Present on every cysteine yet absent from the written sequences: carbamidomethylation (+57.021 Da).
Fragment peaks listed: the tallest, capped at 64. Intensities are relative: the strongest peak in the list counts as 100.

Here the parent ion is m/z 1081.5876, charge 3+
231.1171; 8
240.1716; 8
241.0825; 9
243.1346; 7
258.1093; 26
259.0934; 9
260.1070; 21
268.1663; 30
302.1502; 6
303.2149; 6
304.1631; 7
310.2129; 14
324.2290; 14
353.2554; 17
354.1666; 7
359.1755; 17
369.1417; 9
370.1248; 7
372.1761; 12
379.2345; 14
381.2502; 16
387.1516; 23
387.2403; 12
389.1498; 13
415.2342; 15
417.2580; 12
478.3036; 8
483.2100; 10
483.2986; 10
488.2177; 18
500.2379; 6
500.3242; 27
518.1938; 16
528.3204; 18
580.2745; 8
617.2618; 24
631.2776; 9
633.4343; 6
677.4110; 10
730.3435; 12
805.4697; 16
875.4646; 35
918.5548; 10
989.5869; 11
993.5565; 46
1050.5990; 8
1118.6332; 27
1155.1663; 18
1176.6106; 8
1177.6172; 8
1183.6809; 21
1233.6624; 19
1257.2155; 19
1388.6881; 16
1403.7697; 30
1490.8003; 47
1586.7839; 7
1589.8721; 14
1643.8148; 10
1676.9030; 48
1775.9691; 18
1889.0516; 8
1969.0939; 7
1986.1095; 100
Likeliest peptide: VMQEEIFGPLLPIVSVSGLDEAIQFINKR
Chance of being right: 99%
Calculated monoisotopic mass: 3241.7421 Da | Precursor mass error: -0.3 ppm | Bond coverage: 22 of 28 | Protein match: Aldehyde dehydrogenase family 3 member A2 (aldh3a2b, A0A8C4D9H3) | Location: 262-290 | Protein's organism: Dicentrarchus labrax | Observed mass: 3241.741 Da | Order not fixed by the main ion series: V1-M2, P9-L11, G18-L19, F25-I26, K28-R29
What each peak is:
231.1171; 8 [b2]
240.1716; 8 [?]
241.0825; 9 [internal-EE-H2O]
243.1346; 7 [internal-EI]
258.1093; 26 [internal-QE]
259.0934; 9 [internal-EE]
260.1070; 21 [internal-MQ]
268.1663; 30 [internal-GPL]
302.1502; 6 [internal-FGP]
303.2149; 6 [y2]
304.1631; 7 [?]
310.2129; 14 [internal-PIV]
324.2290; 14 [internal-PLL]
353.2554; 17 [?]
354.1666; 7 [internal-EEI-H2O]
359.1755; 17 [b3]
369.1417; 9 [internal-QEE-H2O]
370.1248; 7 [?]
372.1761; 12 [internal-EEI]
379.2345; 14 [?]
381.2502; 16 [internal-GPLL]
387.1516; 23 [internal-QEE]
387.2403; 12 [?]
389.1498; 13 [internal-MQE]
415.2342; 15 [internal-IFGP]
417.2580; 12 [y3]
478.3036; 8 [?]
483.2100; 10 [?]
483.2986; 10 [?]
488.2177; 18 [b4]
500.2379; 6 [internal-QEEI]
500.3242; 27 [?]
518.1938; 16 [internal-MQEE]
528.3204; 18 [?]
580.2745; 8 [?]
617.2618; 24 [b5]
631.2776; 9 [?]
633.4343; 6 [internal-PLLPIV]
677.4110; 10 [y5]
730.3435; 12 [b6]
805.4697; 16 [y6]
875.4646; 35 [?]
918.5548; 10 [y7]
989.5869; 11 [y8]
993.5565; 46 [y18^2]
1050.5990; 8 [?]
1118.6332; 27 [y9]
1155.1663; 18 [y21^2]
1176.6106; 8 [?]
1177.6172; 8 [?]
1183.6809; 21 [y22^2]
1233.6624; 19 [y10]
1257.2155; 19 [y23^2]
1388.6881; 16 [?]
1403.7697; 30 [y12]
1490.8003; 47 [y13]
1586.7839; 7 [?]
1589.8721; 14 [y14]
1643.8148; 10 [?]
1676.9030; 48 [y15]
1775.9691; 18 [y16]
1889.0516; 8 [y17]
1969.0939; 7 [y18-NH3]
1986.1095; 100 [y18]

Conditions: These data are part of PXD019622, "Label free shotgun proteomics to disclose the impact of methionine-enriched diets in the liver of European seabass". The sample was taken from Dicentrarchus labrax. Recorded for this sample: material: liver; time: 85 days of feeding. Digest: trypsin. The data come from Q Exactive.